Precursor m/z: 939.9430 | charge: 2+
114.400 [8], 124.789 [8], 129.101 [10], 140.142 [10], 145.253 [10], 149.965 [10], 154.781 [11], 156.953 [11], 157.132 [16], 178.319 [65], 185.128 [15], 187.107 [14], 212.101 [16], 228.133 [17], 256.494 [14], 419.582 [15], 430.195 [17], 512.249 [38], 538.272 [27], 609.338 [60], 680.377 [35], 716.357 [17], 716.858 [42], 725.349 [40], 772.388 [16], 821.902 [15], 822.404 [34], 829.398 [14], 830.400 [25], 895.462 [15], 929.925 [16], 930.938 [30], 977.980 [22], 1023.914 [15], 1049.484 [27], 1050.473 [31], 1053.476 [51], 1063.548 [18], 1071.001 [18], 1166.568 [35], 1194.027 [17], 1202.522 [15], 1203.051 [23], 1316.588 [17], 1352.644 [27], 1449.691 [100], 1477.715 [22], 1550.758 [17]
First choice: DVNTPWLDPMTAPHER
Certainty: 90%
Monoisotopic mass: 1877.8730 Da | Mass error: -0.8 ppm | Bonds covered: 6 of 15 | Precursor neutral mass: 1877.871 Da | Order not shown by the fragments: D1-N3, D8-A12, P13-R16
Ion assignments: 187.107 -> a2 | 430.195 -> b4 | 512.249 -> internal-PWLD | 538.272 -> y4 | 716.357 -> y12-H2O^2 | 725.349 -> y12^2 | 930.938 -> parent-H2O^2 | 1053.476 -> y9 | 1166.568 -> y10 | 1352.644 -> y11 | 1449.691 -> y12 | 1550.758 -> y13

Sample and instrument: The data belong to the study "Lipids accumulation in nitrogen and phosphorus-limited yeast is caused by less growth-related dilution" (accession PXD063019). Species in the dataset: Yarrowia lipolytica and Rhodotorula toruloides. Recorded for this sample: strain: IFO0880; material: cells; method: label-free data-dependent acquisition, Orbitrap Fusion Lumos. The peptides result from digestion with trypsin. Fragmentation method: HCD.